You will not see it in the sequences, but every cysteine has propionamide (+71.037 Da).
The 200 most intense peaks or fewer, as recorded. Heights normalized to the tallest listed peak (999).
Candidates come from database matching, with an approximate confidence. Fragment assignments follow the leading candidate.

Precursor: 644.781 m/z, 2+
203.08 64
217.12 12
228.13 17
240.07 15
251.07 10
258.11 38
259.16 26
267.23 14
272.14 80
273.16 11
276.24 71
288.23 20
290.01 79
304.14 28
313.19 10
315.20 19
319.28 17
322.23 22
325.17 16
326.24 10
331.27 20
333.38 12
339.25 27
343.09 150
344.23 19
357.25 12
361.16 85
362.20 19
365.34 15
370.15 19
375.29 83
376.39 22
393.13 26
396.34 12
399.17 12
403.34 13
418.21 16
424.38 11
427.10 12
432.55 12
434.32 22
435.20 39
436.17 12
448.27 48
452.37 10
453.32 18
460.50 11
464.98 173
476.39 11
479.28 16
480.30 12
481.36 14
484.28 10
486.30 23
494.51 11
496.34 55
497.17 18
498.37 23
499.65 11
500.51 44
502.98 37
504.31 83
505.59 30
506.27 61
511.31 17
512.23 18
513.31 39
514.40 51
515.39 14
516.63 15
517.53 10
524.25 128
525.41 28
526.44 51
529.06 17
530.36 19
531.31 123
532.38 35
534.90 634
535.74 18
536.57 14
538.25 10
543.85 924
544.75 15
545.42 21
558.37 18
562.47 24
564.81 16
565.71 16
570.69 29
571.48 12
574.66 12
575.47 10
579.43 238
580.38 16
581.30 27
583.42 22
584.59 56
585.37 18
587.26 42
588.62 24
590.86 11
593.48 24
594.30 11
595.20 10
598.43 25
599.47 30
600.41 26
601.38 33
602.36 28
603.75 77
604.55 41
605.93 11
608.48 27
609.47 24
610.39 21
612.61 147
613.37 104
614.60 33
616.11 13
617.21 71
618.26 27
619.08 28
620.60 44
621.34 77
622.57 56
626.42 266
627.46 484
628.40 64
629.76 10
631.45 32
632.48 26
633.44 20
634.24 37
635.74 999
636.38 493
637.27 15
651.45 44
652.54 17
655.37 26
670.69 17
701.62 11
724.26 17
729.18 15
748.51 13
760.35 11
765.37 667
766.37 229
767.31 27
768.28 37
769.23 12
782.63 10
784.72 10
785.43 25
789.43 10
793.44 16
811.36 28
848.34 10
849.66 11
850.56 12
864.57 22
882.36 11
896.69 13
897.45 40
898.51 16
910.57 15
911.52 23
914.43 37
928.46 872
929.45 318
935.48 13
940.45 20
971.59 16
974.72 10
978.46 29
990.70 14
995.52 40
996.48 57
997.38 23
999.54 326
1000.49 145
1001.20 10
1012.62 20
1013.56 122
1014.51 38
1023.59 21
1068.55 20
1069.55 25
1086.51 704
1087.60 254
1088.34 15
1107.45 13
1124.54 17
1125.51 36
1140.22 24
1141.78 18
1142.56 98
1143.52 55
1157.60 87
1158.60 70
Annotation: 203.08 is b(2); 272.14 is b(3)-18; 276.24 is y(2); 343.09 is b(4)-18; 361.16 is b(4); 362.20 is b(4)+i; 375.29 is y(3); 376.39 is y(3)+i; 464.98 is y(7)(2+); 486.30 is y(4)-18; 504.31 is y(4); 506.27 is b(5)-18; 524.25 is b(5); 525.41 is b(5)+i; 534.90 is y(9)-18(2+); 543.85 is y(9)(2+); 579.43 is y(10)(2+); 621.34 is b(6)-17; 635.74 is prec-18(2+); 765.37 is y(6); 766.37 is y(6)+i; 768.28 is b(7)-17; 769.23 is b(7)-17+i; 785.43 is b(7); 897.45 is b(8)-17; 898.51 is b(8)-17+i; 914.43 is b(8); 928.46 is y(7); 929.45 is y(7)+i; 995.52 is b(9)-18; 996.48 is b(9)-17; 997.38 is b(9)-17+i; 999.54 is y(8); 1000.49 is y(8)+i; 1013.56 is b(9); 1014.51 is b(9)+i; 1068.55 is y(9)-18; 1086.51 is y(9); 1087.60 is y(9)+i; 1125.51 is b(10)-17; 1142.56 is b(10); 1143.52 is b(10)+i; 1157.60 is y(10); 1158.60 is y(10)+i
Possible identities:
* MASAYNM(+15.99)EVEK (99%)
Protein match: Trigger factor (tig, Q180E9)
Neutral mass: 1287.547 Da
Residues the ladder does not order: N6-M7

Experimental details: Sample origin: Clostridioides difficile 630. Enzyme used for proteolysis: trypsin. Note that the data were acquired on LTQ Orbitrap Velos with CID fragmentation. Fragment masses are of low resolution, good to about 0.5 m/z.